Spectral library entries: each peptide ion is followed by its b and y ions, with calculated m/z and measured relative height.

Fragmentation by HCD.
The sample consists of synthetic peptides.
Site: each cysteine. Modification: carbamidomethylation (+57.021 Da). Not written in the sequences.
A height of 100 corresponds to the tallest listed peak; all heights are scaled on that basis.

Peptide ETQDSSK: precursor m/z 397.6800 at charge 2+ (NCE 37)
147.113 100 y1
234.145 61 y2
321.177 59 y3
436.204 42 y4
564.262 12 y5
665.310 3 y6

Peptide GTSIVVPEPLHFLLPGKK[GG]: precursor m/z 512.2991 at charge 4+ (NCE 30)
131.081 13 y1²⁺
159.076 10 b2
246.108 3 b3
261.156 11 y1
272.166 16 y4²⁺
328.708 2 y5²⁺
359.193 8 b4
389.251 3 y2
446.272 6 y3
458.261 7 b5
527.314 11 y8²⁺
530.312 4 y13³⁺
543.325 90 y4
557.329 2 b6
632.382 54 y10²⁺
656.409 17 y5
696.904 6 y11²⁺
745.430 100 y12²⁺
769.493 10 y6
794.964 10 y13²⁺
844.498 6 y14²⁺
916.561 10 y7
1053.620 4 y8
1263.757 3 y10

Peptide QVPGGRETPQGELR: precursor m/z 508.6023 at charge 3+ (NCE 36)
175.119 8 y1
228.134 4 b2
288.203 14 y2
350.193 3 y6²⁺
474.267 7 y4
554.281 2 b11²⁺
571.799 3 y10²⁺
600.310 18 y11²⁺
602.326 3 y5
648.836 100 y12²⁺
698.371 2 y13²⁺
699.378 7 y6
800.426 3 y7
929.469 2 y8

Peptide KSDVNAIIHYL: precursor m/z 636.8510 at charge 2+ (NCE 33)
132.102 36 y1
216.134 9 b2
295.165 48 y2
308.158 2 b6²⁺
331.161 14 b3
364.701 4 b7²⁺
430.230 11 b4
432.224 73 y3
489.772 95 b9²⁺
544.273 5 b5
545.308 20 y4
615.310 20 b6
658.392 9 y5
728.394 41 b7
841.478 100 b8
843.472 11 y7
942.541 7 y8
978.537 23 b9
1057.568 7 y9
1144.600 21 y10

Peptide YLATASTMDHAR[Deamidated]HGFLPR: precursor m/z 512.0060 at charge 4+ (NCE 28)
272.172 5 y2
277.155 47 b2
348.192 5 b3
363.706 43 y6²⁺
385.256 4 y3
480.238 4 y12³⁺
509.249 34 y13³⁺
532.324 6 y4
532.928 22 y14³⁺
546.297 21 y9²⁺
566.611 32 y15³⁺
589.346 28 y5
590.290 46 y16³⁺
603.810 24 y10²⁺
669.330 23 y11²⁺
719.854 35 y12²⁺
726.405 46 y6
757.346 6 b14²⁺
763.370 90 y13²⁺
798.889 100 y14²⁺
849.412 29 y15²⁺
884.931 6 y16²⁺

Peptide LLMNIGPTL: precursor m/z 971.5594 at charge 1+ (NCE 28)
227.175 28 b2
233.150 5 y2
330.202 58 y3
358.216 10 b3
387.224 49 y4
472.259 100 b4
500.308 35 y5
585.343 60 b5
614.351 25 y6
642.364 22 b6
745.391 10 y7
840.465 5 b8

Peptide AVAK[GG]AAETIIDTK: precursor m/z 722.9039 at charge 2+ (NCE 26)
147.113 4 y1
171.113 11 b2
242.150 6 b3
248.160 25 y2
363.187 21 y3
476.271 15 y4
484.288 28 b4
555.325 16 b5
589.356 5 y5
602.333 40 y10²⁺
626.362 8 b6
637.851 100 y11²⁺
687.385 6 y12²⁺
690.403 14 y6
755.405 6 b7
819.446 16 y7
856.452 4 b8
890.483 44 y8
961.520 79 y9
969.536 8 b9
1082.620 11 b10
1197.647 11 b11
1203.658 8 y10
1274.695 13 y11
1298.695 2 b12

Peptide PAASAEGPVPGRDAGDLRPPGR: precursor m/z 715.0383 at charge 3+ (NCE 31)
169.097 18 b2
175.119 8 y1
240.134 16 b3
327.166 5 b4
348.219 100 y6²⁺
426.246 9 y4
469.762 31 y9²⁺
527.246 7 b6
682.363 5 y13²⁺
780.424 7 y15²⁺
808.934 19 y16²⁺
859.434 7 b18²⁺
873.456 9 y17²⁺
908.974 6 y18²⁺
952.490 7 y19²⁺
984.998 4 b21²⁺
988.009 11 y20²⁺
1205.591 12 b13
1448.676 20 b16

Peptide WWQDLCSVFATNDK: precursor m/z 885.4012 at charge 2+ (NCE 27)
147.113 5 y1
262.140 8 y2
373.166 64 b2
376.183 20 y3
477.230 40 y4
501.224 15 b3
521.237 1 y9²⁺
548.267 47 y5
616.251 16 b4
695.336 71 y6
699.322 9 y12²⁺
729.336 11 b5
792.362 14 y13²⁺
794.404 19 y7
881.436 53 y8
889.366 6 b6
976.398 1 b7
1041.467 90 y9
1075.467 3 b8
1154.551 36 y10
1269.578 82 y11
1397.637 100 y12
1583.716 10 y13
1623.690 6 b13

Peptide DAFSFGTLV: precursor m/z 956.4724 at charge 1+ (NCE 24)
231.170 4 y2
332.218 2 y3
334.140 17 b3
389.239 6 y4
421.172 28 b4
536.308 57 y5
568.240 23 b5
623.340 32 y6
625.262 28 b6
726.309 100 b7
770.408 17 y7
839.393 85 b8

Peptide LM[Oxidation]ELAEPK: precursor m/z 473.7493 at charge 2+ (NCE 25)
147.113 4 y1
244.166 57 y2
261.127 23 b2
373.208 5 y3
390.169 15 b3
417.207 25 y7²⁺
444.245 15 y4
503.253 5 b4
557.329 18 y5
574.291 5 b5
686.372 100 y6
703.333 8 b6
833.407 32 y7

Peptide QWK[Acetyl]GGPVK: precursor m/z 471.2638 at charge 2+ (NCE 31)
147.113 48 y1
246.181 5 y2
314.195 12 y6²⁺
315.145 7 b2
343.234 13 y3
400.255 16 y4
407.235 3 y7²⁺
457.277 100 y5
485.251 3 b3
599.294 4 b5
627.382 55 y6
795.415 3 b7
813.462 9 y7

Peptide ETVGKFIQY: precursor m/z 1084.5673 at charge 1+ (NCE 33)
182.081 1 y1
231.098 16 b2
310.140 9 y2
330.166 8 b3
387.187 14 b4
423.224 3 y3
515.282 33 b5
662.351 100 b6
698.387 12 y5
755.409 18 y6
775.435 47 b7
854.477 3 y7
903.493 9 b8
955.525 2 y8